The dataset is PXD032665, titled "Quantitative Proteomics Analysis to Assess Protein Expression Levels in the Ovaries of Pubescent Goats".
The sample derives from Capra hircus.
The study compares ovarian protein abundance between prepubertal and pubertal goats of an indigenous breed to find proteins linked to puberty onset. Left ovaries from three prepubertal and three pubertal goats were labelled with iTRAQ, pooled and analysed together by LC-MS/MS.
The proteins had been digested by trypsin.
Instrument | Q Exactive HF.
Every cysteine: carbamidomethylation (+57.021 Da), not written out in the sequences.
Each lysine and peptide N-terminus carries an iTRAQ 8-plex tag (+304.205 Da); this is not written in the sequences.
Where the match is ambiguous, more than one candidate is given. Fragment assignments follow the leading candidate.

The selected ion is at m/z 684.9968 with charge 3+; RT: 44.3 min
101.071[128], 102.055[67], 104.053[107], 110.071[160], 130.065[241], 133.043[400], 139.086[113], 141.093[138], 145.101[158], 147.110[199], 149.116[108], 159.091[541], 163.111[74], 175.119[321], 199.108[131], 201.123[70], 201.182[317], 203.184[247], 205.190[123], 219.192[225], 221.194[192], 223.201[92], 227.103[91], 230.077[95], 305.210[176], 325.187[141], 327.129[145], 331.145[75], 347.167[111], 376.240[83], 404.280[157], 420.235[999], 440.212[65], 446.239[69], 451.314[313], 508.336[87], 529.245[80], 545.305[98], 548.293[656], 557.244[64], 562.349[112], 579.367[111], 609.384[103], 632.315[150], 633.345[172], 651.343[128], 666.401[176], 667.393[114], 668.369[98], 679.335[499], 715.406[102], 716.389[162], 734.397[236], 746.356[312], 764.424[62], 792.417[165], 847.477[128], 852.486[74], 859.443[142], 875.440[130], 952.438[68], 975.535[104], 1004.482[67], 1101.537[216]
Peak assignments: y1+ +R 175.119 | y3+ +GD 347.167 | y4+ +V 446.239 | y5+ +V 545.305 | y7+ +GL 715.406 | y8+ +C 875.440 | y9+ +E 1004.482 | y10+ +P 1101.537 | b3+ +AGD 548.293 | b4+ +M 679.335 | b5+ +I 792.417 | b6+ +C 952.438 | a4+ 651.343 | a5+ 764.424 | int CGL 331.145 | immonium E 102.055 | immonium M 104.053 | immonium C(cam) 133.043 | cleaved tag 305.210
Best candidate: AGDMICPECGLVVGDR
Chance of being right: 99%
Modified residues: only the fixed ones
Chemical formula: C77[13C]7H141N24[15N]O28S3
Calculated mass: 2051.9745 Da
Error: -2.9 ppm
Organism: Capra hircus
Another precursor seems to contribute: VNDTIQIDLETGK/3 at m/z 685.39, with y2+ 508.336 | y3+ 609.384 | b4+ 734.397 | b5+ 847.477 | b6+ 975.535